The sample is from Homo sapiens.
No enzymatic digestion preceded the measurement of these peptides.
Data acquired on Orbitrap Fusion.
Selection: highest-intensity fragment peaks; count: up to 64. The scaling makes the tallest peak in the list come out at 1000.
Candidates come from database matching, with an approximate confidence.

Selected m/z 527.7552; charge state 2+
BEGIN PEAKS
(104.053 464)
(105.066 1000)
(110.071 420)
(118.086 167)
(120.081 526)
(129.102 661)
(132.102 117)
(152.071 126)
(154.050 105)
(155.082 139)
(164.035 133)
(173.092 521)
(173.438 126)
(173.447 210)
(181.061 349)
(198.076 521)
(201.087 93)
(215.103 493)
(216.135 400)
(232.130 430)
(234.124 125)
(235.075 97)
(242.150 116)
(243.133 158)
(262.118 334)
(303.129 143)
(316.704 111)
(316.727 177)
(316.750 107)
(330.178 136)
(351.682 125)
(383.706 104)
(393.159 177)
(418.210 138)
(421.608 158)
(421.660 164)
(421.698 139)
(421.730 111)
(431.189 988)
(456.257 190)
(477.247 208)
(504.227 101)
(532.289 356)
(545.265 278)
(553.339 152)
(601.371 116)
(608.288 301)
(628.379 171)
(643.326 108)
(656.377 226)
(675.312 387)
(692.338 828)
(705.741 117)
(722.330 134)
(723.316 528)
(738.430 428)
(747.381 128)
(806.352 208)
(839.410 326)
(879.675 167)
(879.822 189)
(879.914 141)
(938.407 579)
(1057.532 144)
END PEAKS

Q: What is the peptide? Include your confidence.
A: SQSKNFMNV (high)

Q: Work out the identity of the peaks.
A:
| m/z | ion |
|---|---|
| 104.053 | imm(M) |
| 118.086 | y1 |
| 120.081 | imm(F) |
| 215.103 | y2-NH3 |
| 232.130 | y2 |
| 303.129 | b3 |
| 330.178 | int(SKN) |
| 393.159 | int(NFM) |
| 477.247 | int(SKNF) |
| 545.265 | b5 |
| 675.312 | b6-NH3 |
| 692.338 | b6 |
| 806.352 | b7-NH3 |
| 839.410 | y7 |